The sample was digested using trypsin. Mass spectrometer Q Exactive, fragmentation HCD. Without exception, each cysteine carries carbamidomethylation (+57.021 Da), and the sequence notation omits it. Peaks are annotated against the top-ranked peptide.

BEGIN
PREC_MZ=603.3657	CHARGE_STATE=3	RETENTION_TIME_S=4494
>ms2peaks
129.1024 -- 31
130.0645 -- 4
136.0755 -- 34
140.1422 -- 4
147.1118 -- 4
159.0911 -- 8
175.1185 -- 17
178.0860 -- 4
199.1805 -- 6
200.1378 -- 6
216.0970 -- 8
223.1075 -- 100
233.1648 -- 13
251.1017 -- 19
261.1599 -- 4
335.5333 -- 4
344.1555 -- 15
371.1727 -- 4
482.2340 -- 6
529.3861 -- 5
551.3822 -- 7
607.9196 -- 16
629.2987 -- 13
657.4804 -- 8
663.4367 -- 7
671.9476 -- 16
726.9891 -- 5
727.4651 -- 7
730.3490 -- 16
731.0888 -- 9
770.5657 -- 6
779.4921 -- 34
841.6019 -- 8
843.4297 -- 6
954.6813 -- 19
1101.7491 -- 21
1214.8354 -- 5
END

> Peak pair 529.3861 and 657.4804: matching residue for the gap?
The residue matching the gap of 128.0943 is lysine (K), residue mass 128.0950.

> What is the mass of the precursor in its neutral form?
That works out to 1807.075 Da: (m/z − 1.00728) × 3.

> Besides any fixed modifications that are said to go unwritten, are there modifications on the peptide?
No, there is none to report.

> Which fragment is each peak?
* 223.1075 = a2
* 779.4921 = y13^2+
* 136.0755 = immonium Y
* 1101.7491 = y9
* 251.1017 = b2
* 954.6813 = y8
* 175.1185 = y1
* 671.9476 = y11^2+
* 607.9196 = y10^2+
* 344.1555 = internal-SQQ
* 233.1648 = internal-LF-CO
* 657.4804 = y5
* 841.6019 = y7
* 216.0970 = internal-SQ
* 663.4367 = y11-NH3^2+
* 551.3822 = y9^2+
* 727.4651 = y12-NH3^2+
* 200.1378 = y3-NH3^2+
* 770.5657 = y6
* 529.3861 = y4
* 1214.8354 = y10
* 261.1599 = internal-LF

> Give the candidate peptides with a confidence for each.
SYSQQLFLALKLLKR
Reliability: 99%
Probable second peptide in the scan: CPLLKPWALTFSYGR, charge 3, m/z 603.65; its peaks: b3 371.1727, y4 482.2340, y6 730.3490, y7 843.4297